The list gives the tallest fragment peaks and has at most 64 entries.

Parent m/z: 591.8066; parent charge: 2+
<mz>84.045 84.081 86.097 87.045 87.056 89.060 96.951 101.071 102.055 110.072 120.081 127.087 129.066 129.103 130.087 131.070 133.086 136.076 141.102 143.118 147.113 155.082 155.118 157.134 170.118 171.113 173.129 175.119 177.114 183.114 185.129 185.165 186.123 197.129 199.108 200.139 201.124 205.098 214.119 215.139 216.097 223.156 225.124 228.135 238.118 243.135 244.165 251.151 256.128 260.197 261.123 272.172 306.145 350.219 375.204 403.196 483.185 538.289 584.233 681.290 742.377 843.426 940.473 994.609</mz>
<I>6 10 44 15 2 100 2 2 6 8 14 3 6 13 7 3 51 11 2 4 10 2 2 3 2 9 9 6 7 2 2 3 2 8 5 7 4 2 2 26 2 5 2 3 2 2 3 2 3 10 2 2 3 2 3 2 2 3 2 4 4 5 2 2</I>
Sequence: EIPTGFYDIK
Probability: 99%
PTMs: none | Molecular formula: C56H83N11O17 | Theoretical neutral mass: 1181.5968 Da | Mass error: +1.5 ppm | Share of listed intensity explained: 39% | Order taken from the database: E1-I2, G5-F6, Y7-D8
Annotation:
84.045,Imm-E-H2O
84.081,Imm-K-NH3
86.097,Imm-L/I
102.055,a1
120.081,Imm-F
129.103,y1-H2O
130.087,y1-NH3
136.076,Imm-Y
147.113,y1
215.139,a2
225.124,b2-H2O
238.118,internal PTG-H2O
243.135,b2
256.128,internal PTG
260.197,y2
306.145,internal TGF
403.196,internal PTGF
483.185,internal GFYD
538.289,y4
681.290,internal PTGFYD
742.377,y6
843.426,y7
940.473,y8

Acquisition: The proteins had been digested by trypsin. Fragmentation method: HCD.